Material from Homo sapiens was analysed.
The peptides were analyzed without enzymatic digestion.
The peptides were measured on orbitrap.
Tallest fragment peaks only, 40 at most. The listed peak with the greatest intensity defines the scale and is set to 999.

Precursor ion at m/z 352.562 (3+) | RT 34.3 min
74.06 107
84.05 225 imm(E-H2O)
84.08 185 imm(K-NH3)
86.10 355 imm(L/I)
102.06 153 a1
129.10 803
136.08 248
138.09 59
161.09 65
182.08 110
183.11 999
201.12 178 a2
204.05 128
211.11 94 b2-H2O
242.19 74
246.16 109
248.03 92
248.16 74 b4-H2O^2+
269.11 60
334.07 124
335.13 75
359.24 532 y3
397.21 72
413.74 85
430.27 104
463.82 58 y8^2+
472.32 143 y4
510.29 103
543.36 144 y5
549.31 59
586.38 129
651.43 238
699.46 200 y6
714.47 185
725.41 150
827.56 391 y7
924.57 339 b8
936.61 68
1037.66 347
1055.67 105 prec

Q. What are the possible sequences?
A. EVKRAIARL, 0.99

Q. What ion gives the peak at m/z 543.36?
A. The identity of the m/z 543.36 peak is y5: the last 5 residues (AIARL), charge 1+.